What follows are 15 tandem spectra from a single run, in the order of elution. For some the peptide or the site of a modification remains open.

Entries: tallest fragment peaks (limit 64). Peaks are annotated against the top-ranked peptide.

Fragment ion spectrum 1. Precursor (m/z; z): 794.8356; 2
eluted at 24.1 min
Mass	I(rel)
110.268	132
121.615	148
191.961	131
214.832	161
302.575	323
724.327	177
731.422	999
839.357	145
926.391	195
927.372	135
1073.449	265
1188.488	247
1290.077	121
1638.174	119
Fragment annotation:
724.33,y7
839.36,y8
926.39,y9
1073.45,y10
1188.49,y11
Proposed peptide: TGNGADFSDQSGGYGR
Match confidence: 90%
Mods: none; Matched intensity: 31%; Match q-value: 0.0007; Source protein: K Homology domain-containing protein (ASPBRDRAFT_124510, A0A1L9UMA1)

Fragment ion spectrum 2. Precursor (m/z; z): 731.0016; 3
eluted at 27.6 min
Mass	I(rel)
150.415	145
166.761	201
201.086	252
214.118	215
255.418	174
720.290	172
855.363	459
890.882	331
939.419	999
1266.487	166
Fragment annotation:
855.36,y15++
890.88,y16++
939.42,y17++
201.09,b2
Proposed peptide: (ac)-ASLPAGSC(cam)C(cam)YQGVKHEGEAK
Match confidence: 60%

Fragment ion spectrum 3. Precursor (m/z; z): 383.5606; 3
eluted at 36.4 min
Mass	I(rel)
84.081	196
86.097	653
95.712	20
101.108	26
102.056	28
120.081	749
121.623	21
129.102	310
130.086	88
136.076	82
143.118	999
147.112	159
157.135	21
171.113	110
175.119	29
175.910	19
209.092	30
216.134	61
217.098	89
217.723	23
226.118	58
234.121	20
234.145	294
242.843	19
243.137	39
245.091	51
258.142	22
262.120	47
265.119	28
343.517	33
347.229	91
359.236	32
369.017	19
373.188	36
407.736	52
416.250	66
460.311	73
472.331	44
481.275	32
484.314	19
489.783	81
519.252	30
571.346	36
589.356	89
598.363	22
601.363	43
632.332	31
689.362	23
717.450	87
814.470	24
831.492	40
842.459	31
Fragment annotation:
147.11,y1
234.15,y2
347.23,y3
460.31,y4
589.36,y5
717.45,y6
831.49,y7
416.25,y7++
489.78,y8++
171.11,b2
689.36,b6
129.10,y1-H2O
130.09,y1-NH3
216.13,y2-H2O
571.35,y5-H2O
814.47,y7-NH3
407.74,y7-NH3++
481.28,y8-NH3++
143.12,a2
234.12,internal-FN-CO
262.12,internal-FN
484.31,internal-KELI
84.08,imm K-NH3
86.10,imm L/I
101.11,imm K
102.06,imm E
120.08,imm F
Proposed peptide: GLFNKELISK
Match confidence: 99%
Mods: none; Matched intensity: 84%; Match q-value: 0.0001; Source protein: Formate dehydrogenase (ASPBRDRAFT_132104, A0A1L9UBY3)

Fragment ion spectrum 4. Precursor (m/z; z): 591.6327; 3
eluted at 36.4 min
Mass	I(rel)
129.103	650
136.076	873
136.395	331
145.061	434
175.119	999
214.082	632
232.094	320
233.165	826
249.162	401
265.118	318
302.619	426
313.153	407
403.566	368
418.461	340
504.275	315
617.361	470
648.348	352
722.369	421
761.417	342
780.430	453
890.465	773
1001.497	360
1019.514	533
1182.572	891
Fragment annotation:
175.12,y1
890.47,y8
1019.51,y9
1182.57,y10
145.06,b2
232.09,b3
1001.50,y9-H2O
214.08,b3-H2O
313.15,b4-H2O
136.08,imm Y
Proposed peptide: SGSVFIYEENSSGIKR
Match confidence: 90%
Mods: none; Matched intensity: 51%; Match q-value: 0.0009; Source protein: Camp independent regulatory protein (ASPBRDRAFT_198711, A0A1L9UBS1)

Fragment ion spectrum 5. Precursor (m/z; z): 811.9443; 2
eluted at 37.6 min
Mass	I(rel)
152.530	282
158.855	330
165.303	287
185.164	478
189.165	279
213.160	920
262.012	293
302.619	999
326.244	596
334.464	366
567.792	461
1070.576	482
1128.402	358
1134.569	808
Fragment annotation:
1134.57,y10
567.79,y10++
213.16,b2
326.24,b3
185.16,a2
Proposed peptide: VILYPLNTESAM(ox)KK
Match confidence: 60%

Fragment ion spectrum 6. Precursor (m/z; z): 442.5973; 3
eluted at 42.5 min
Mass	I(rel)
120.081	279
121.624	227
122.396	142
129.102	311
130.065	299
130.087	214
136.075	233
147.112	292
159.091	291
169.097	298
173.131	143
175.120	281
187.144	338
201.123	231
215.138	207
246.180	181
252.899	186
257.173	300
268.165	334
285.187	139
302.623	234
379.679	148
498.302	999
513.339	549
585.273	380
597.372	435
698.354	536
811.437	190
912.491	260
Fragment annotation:
147.11,y1
246.18,y2
173.13,y3++
513.34,y5
257.17,y5++
498.30,b4
597.37,b5
129.10,y1-H2O
130.09,y1-NH3
268.17,internal-PAV
Proposed peptide: IRLDVTDPAVVK
Match confidence: 99%
Mods: none; Matched intensity: 43%; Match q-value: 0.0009; Source protein: asparagine--tRNA ligase (ASPBRDRAFT_37760, A0A1L9UV53)
Likely interfering peptide: INWTIIGHSER [z=3] - y1 175.12, y5 585.27, y6 698.35, y7 811.44, y8 912.49

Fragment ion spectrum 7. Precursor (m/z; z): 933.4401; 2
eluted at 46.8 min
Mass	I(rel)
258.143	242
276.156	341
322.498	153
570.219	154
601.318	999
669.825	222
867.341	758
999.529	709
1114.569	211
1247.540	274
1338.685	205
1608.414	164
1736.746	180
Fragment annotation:
276.16,y2
601.32,y5
999.53,y9
1114.57,y10
669.83,y12++
867.34,b8
258.14,y2-H2O
1247.54,b12-H2O
Proposed peptide: (pyro)-QSVTESHDPSLTPLDEK
Match confidence: 90%
Mods: cyclisation to pyroglutamate on the N-terminus; Matched intensity: 81%; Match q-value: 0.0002; Source protein: Nephrocystin 3-like N-terminal domain-containing protein (ASPBRDRAFT_211648, A0A1L9U3L0)

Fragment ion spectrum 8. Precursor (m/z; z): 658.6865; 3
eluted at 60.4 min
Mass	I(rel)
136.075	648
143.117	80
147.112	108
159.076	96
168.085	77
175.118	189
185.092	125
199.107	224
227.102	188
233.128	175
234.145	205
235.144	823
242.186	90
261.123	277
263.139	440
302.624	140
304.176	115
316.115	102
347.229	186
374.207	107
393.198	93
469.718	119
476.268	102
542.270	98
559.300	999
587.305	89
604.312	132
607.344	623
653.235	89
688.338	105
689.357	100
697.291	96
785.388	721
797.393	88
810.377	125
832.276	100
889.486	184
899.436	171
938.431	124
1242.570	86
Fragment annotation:
175.12,y1
559.30,y4
688.34,y5
785.39,y6
393.20,y6++
899.44,y7
263.14,b2
542.27,y4-NH3
235.14,a2
199.11,internal-PT
227.10,internal-PE
242.19,internal-LK
136.08,imm Y
Proposed peptide: YVILKDLTENPEPTWR
Match confidence: 90%
Mods: none; Matched intensity: 55%; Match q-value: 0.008; Source protein: D-xylose reductase [NAD(P)H] (ASPBRDRAFT_40027, A0A1L9USV6)

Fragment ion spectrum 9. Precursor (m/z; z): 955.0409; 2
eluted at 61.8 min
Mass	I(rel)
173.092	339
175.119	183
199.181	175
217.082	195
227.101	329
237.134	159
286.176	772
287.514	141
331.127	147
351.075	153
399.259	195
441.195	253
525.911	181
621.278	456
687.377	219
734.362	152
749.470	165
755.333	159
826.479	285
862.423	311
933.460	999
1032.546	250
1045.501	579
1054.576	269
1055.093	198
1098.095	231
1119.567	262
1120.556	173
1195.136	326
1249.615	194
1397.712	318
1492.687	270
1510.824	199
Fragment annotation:
826.48,y8
1510.82,y14
173.09,b2
286.18,b3
399.26,b4
331.13,internal-DNT
Proposed peptide: TALLLDNTQLGSSIVHVK
Match confidence: 90%
Mods: none; Matched intensity: 21%; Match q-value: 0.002; Source protein: RRM domain-containing protein (ASPBRDRAFT_43218, A0A1L9UJI4)

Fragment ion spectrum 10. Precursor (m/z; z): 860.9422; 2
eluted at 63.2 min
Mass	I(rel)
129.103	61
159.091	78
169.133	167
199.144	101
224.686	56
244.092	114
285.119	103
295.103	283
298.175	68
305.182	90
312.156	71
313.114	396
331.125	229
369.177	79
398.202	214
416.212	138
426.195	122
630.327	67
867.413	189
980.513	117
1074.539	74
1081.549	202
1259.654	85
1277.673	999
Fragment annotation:
305.18,y3
867.41,y8
980.51,y9
1081.55,y10
1277.67,y12
244.09,b3
331.13,b4
129.10,y1-H2O
1259.65,y12-H2O
630.33,y12-H2O++
313.11,b4-H2O
426.20,b5-H2O
298.18,internal-SIP
Proposed peptide: EGGSIPVTLSFEQATGK
Match confidence: 90%
Mods: none; Matched intensity: 67%; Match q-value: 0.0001; Source protein: Peptidase M20 dimerisation domain-containing protein (ASPBRDRAFT_37634, A0A1L9V3I0)

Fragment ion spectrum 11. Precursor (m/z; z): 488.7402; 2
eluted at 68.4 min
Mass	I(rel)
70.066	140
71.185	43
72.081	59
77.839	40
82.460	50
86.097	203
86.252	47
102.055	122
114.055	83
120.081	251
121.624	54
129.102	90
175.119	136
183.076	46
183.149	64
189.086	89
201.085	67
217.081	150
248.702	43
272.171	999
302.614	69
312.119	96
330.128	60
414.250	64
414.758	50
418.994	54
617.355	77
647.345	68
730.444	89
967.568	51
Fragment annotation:
175.12,y1
272.17,y2
647.35,y5
114.06,b1
201.09,b2
330.13,b3
183.08,b2-H2O
312.12,b3-H2O
189.09,internal-SE-CO
217.08,internal-SE
70.07,imm P
86.10,imm L/I
102.06,imm E
120.08,imm F
Proposed peptide: (ac)-ASEFLDPR
Match confidence: 99%
Mods: acetylation on the N-terminus; Matched intensity: 73%; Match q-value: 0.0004; Source protein: Vacuolar proton pump subunit B (ASPBRDRAFT_412521, A0A1L9UY17)

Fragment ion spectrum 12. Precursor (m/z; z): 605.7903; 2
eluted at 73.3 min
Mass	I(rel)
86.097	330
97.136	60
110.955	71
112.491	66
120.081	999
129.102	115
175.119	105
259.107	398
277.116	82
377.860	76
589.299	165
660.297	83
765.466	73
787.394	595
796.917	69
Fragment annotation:
175.12,y1
589.30,y5
787.39,y7
277.12,b2
259.11,b2-H2O
120.08,imm F
Proposed peptide: (ac)-SFFPTPTSER
Match confidence: 90%
Mods: acetylation on the N-terminus; Matched intensity: 71%; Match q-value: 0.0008; Source protein: CENP-V/GFA domain-containing protein (ASPBRDRAFT_43650, A0A1L9UKS7)

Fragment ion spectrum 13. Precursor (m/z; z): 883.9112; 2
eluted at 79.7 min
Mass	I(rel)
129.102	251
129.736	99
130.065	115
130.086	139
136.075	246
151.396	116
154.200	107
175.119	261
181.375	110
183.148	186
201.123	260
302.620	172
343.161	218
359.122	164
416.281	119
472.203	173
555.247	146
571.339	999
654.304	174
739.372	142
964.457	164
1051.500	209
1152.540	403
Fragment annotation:
175.12,y1
571.34,y4
964.46,y7
1051.50,y8
1152.54,y9
201.12,internal-VT
343.16,internal-QDV
Proposed peptide: ASNQDVTSFMDPWIR
Match confidence: 90%
Mods: none; Matched intensity: 51%; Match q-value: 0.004; Source protein: Aminopeptidase (ASPBRDRAFT_45582, A0A1L9UCC8)

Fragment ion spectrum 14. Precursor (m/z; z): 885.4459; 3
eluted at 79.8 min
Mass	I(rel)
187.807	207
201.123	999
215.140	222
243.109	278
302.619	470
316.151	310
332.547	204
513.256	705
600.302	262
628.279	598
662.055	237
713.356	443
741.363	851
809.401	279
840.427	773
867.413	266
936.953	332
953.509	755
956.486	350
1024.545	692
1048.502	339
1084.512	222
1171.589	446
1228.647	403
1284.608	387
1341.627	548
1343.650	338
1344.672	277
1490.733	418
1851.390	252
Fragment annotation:
513.26,y5
628.28,y6
741.36,y7
840.43,y8
953.51,y9
1024.55,y10
1228.65,y12
1343.65,y13
1490.73,y14
1048.50,y19++
201.12,internal-SI
243.11,internal-NQ
316.15,internal-IDS
Proposed peptide: IGTSSIYTVNQFDGFALVIDSHGGR
Match confidence: 90%
Mods: none; Matched intensity: 58%; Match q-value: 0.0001; Source protein: L-type lectin-like domain-containing protein (ASPBRDRAFT_136332, A0A1L9U6E5)

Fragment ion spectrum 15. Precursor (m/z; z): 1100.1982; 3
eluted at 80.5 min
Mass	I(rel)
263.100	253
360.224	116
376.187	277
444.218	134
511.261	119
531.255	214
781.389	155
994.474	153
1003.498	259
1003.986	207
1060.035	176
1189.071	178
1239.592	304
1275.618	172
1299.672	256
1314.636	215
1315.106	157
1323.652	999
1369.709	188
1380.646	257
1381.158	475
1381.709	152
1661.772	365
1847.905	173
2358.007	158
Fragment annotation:
360.22,y4
1369.71,y14
1847.91,y18
1003.50,y20++
1060.04,y21++
1189.07,y23++
1239.59,y24++
1323.65,y26++
263.10,b2
376.19,b3
1380.65,b12
994.47,y20-H2O++
1314.64,y26-H2O++
Proposed peptide: FDLYNPATEELSASVYEAGPEDVDRAVAAAK
Match confidence: 90%
Mods: none; Matched intensity: 58%; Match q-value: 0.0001; Source protein: aldehyde dehydrogenase (NAD(+)) (ASPBRDRAFT_33923, A0A1L9U790)

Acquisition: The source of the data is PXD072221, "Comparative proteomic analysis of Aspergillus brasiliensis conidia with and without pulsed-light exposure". Species sampled: Aspergillus brasiliensis CBS 101740. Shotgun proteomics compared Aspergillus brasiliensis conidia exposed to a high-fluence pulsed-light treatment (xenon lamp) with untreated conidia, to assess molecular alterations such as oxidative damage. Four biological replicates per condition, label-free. Conditions of this sample: strain: CBS 101740; material: conidia; treatment: pulsed light; dose: 1.24 J/cm2. Protein digestion was performed with trypsin. Data were collected on Q Exactive HF.